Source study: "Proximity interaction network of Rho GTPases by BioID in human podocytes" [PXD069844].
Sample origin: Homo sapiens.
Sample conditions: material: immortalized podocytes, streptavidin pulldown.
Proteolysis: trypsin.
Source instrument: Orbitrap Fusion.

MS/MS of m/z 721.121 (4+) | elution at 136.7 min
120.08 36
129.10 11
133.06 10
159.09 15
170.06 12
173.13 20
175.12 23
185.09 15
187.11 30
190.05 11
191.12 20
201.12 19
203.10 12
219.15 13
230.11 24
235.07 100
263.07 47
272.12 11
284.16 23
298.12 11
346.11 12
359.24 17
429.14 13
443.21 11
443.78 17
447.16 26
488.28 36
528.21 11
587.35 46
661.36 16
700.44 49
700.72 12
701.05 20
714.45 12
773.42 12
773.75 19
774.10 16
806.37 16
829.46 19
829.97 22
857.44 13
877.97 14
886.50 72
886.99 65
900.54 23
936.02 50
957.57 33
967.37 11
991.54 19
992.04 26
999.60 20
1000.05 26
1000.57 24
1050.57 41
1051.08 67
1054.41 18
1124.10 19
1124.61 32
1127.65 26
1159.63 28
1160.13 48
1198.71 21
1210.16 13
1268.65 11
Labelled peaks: imm(F) at 120.08, int. TV-CO at 173.13, y1 at 175.12, int. TT-H2O at 185.09, int. TV at 201.12, int. TT at 203.10, int. TQ at 230.11, a2 at 235.07, b2 at 263.07, b3-H2O at 346.11, y3 at 359.24, y7(2+) at 443.78, b4-H2O at 447.16, y4 at 488.28, y5 at 587.35, y6 at 700.44, y19(3+) at 700.72, y19(3+) 13C at 701.05, y21(3+) at 773.42, y21(3+) 13C at 773.75, y15(2+) at 829.46, y15(2+) 13C at 829.97, y16-NH3(2+) at 877.97, y17(2+) at 936.02, y8 at 957.57, y18-NH3(2+) at 991.54, y18-NH3(2+) 13C at 992.04, y18(2+) at 1000.05, y19(2+) at 1050.57, y19(2+) 13C at 1051.08, y20(2+) at 1124.10, y20(2+) 13C at 1124.61, y21(2+) at 1159.63, y21(2+) 13C at 1160.13, y11 at 1198.71
Match: TC[Carboxymethyl]TTVAFTQVNSEDKGALAK[Carboxymethyl]LVEAIR
Probability: 75%